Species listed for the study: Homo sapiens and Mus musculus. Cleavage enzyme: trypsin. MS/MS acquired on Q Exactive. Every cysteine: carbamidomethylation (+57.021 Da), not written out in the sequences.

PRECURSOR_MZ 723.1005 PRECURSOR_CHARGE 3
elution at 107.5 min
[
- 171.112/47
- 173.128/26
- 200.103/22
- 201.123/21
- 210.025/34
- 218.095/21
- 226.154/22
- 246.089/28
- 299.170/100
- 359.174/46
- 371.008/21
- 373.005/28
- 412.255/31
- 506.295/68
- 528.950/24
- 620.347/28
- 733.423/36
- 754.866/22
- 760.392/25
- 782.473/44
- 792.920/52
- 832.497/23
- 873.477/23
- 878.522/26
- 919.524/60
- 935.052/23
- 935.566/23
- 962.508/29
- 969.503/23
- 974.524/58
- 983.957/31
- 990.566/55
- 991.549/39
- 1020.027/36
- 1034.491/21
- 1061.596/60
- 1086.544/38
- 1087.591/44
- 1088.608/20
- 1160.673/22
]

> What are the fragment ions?
ion	m/z
y4+	506.295
y5+	620.347
y6+	733.423
y7+	832.497
y8+	919.524
y9+	990.566
y10+	1061.596
y11+	1160.673
y16++	878.522
y17++	935.052
b2+	171.112
b3+	299.170
b4+	412.255
b7+	782.473
internal AQ	200.103
internal PK	226.154

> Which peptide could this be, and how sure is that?
1) VAQILKEPKVAASVLNPYVK (secure)

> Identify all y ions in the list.
y4, y5, y6, y7, y8, y9, y10, y11, y16 and y17.